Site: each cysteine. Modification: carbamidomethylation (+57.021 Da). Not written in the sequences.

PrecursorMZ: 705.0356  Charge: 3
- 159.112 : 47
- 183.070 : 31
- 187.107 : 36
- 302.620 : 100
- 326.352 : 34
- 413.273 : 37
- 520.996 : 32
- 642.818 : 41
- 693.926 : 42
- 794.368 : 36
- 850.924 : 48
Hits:
  SVLLISTDPAHNLSDAFGQK (confidence 60%)
Peak assignments:
- y12++, 642.818
- y15++, 794.368
- y16++, 850.924
- b2, 187.107
- b4, 413.273
- a2, 159.112

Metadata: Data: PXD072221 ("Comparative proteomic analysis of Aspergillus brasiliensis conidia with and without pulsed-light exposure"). Source species: Aspergillus brasiliensis CBS 101740. Proteins briefly migrated in SDS-PAGE, excised as a single band, cysteines alkylated, trypsin digested; label-free LC-MS/MS on a Q Exactive HF. Digest: trypsin. Mass spectrometer used: Q Exactive HF.